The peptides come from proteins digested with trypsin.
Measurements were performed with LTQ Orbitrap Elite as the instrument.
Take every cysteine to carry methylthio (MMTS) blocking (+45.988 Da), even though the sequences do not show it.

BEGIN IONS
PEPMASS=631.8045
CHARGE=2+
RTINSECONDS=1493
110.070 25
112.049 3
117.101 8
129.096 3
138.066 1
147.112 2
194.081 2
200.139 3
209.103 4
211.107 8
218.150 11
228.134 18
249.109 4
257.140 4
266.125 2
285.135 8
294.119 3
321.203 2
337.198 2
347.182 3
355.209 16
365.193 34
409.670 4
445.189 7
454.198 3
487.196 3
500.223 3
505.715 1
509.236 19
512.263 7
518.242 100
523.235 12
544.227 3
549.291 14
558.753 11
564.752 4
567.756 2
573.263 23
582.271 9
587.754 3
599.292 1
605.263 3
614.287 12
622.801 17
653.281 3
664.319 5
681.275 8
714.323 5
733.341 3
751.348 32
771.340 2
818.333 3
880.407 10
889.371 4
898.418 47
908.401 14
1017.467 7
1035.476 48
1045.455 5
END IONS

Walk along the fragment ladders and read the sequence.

The 2+ precursor ion, m/z 631.8045, has neutral mass 1261.594 Da.

Beginning at water plus a proton (19.018), read the y ions from the C-terminus:
y1 147.112: +128.094 = K
y2 218.150: +71.038 = A
y3 355.209: +137.059 = H
y5 549.291: +194.082 = possibly G + H (order not shown)
y6 664.319: +115.028 = perhaps D
y7 751.348: +87.029 = S
y8 898.418: +147.070 = F
y9 1035.476: +137.058 = H
What is left from the last y ion to MH+: 227.13 = possibly A + R, or L/I + N, or Q + V (order not shown)

b fragments, read from the N-terminus, starting with one proton (1.007):
b2 228.134: +227.127 = possibly A + R, or L/I + N, or Q + V (order not shown)
b3 365.193: +137.059 = H
b4 512.263: +147.070 = F
b5 599.292: +87.029 = S
b6 714.323: +115.031 = perhaps D
b7 771.340: +57.017 = G
b8 908.401: +137.061 = H
b9 1045.455: +137.054 = H
From the last b ion to the whole peptide (MH+, less water): 199.14 = possibly A + K (order not shown)

Together the steps give (227.127 Da)HFS(115.031 Da)GHHAK, with each open stretch written as its mass.

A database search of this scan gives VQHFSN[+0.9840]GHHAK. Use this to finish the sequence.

VQ accounts for the 227.127 gap (calc. 227.127).
N[+0.9840] accounts for the 115.031 gap (calc. 115.027).
The whole peptide comes to 1261.595 Da, against 1261.594 measured.

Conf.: high
Matched peaks: 110.070: imm H | 147.112: y1 | 200.139: a2 | 209.103: int. HA | 211.107: b2-NH3 | 218.150: y2 | 228.134: b2 | 257.140: int. HF-CO | 266.125: int. QH | 285.135: int. HF | 337.198: a3 | 347.182: b3-H2O | 355.209: y3 | 365.193: b3 | 487.196: int. HFSN[+0.9840] | 500.223: int. QHFS | 509.236: y9-H2O^2 | 512.263: b4 | 518.242: y9^2 | 523.235: b9^2 | 549.291: y5 | 558.753: b10^2 | 573.263: y10-H2O^2 | 582.271: y10^2 | 599.292: b5 | 622.801: precursor-H2O^2 | 664.319: y6 | 714.323: b6 | 733.341: y7-H2O | 751.348: y7 | 771.340: b7 | 880.407: y8-H2O | 898.418: y8 | 908.401: b8 | 1017.467: y9-H2O | 1035.476: y9 | 1045.455: b9